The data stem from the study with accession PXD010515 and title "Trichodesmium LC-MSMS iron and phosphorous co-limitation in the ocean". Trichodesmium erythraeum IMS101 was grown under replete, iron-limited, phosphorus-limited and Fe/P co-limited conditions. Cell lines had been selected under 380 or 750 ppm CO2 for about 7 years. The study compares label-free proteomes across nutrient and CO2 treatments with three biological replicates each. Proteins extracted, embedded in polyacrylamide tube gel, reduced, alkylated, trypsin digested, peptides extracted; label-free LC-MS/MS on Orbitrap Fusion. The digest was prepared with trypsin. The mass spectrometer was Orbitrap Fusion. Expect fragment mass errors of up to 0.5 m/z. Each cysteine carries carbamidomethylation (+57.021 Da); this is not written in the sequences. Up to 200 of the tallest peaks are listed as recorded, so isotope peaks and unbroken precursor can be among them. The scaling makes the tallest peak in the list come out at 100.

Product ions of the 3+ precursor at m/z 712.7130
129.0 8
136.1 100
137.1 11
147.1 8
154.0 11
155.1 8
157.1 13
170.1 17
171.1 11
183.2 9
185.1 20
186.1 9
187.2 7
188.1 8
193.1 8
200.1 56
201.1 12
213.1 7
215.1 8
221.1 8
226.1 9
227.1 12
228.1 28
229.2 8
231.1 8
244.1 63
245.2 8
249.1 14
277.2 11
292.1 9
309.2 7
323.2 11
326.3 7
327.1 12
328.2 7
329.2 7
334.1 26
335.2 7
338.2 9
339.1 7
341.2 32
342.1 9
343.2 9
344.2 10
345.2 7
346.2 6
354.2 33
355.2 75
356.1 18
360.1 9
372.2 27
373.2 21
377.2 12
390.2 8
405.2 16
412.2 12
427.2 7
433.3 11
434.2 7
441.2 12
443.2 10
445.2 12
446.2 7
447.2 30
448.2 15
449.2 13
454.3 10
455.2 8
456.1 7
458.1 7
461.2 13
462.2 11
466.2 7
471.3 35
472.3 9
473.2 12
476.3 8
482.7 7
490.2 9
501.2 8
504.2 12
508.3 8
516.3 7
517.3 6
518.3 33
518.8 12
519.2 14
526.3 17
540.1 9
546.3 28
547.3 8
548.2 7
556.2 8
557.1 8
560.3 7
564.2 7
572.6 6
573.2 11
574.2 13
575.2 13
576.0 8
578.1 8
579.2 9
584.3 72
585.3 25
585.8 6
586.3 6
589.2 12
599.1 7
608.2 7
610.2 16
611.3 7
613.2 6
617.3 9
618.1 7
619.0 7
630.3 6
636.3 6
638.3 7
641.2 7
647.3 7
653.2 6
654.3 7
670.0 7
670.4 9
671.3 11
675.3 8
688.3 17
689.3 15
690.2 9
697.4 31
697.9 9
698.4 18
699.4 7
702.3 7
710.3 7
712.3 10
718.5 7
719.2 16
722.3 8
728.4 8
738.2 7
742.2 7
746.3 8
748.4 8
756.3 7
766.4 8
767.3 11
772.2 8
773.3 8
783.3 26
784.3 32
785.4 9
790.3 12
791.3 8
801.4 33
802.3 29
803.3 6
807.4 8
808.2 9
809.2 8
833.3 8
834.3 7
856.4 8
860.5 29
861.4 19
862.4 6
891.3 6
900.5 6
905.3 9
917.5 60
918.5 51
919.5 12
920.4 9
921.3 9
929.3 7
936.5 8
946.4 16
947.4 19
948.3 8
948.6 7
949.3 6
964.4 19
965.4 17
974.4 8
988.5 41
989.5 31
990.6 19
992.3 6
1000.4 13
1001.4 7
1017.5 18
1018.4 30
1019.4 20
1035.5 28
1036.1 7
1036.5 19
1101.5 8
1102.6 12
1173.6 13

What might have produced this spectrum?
{"NLTEDDLYAIAGYILVQPK": 0.99}

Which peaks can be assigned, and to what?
{"136.1": "Y immonium", "147.1": "y1", "200.1": "a2", "226.1": "y2-H2O", "228.1": "b2", "244.1": "y2", "329.2": "b3", "354.2": "y3-H2O", "355.2": "y3-NH3", "356.1": "y3-NH3 13C", "372.2": "y3", "441.2": "b4-NH3", "454.3": "y4-NH3", "458.1": "b4", "471.3": "y4", "472.3": "y4 13C", "518.3": "b9++", "556.2": "b5-NH3", "573.2": "b5", "584.3": "y5", "585.3": "y5 13C", "610.2": "b11++", "688.3": "b6", "697.4": "y6", "783.3": "b7-H2O", "784.3": "b7-NH3", "785.4": "b7-NH3 13C", "801.4": "b7", "860.5": "y7", "861.4": "y7 13C", "900.5": "y8-NH3", "917.5": "y8", "947.4": "b8-NH3 or b17++", "964.4": "b8", "988.5": "y9", "989.5": "y9 13C", "1035.5": "b9", "1101.5": "y10"}

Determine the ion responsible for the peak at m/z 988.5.
m/z 988.5 is identified as y9, representing the last 9 residues (AGYILVQPK), charge 1+.

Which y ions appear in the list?
y1, y2, y3, y4, y5, y6, y7, y8, y9 and y10.

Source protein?
Photosystem II extrinsic protein V (psbV, Q111E9), residues 130 to 148.

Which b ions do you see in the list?
b2, b3, b4, b5, b6, b7, b8, b9 and b11.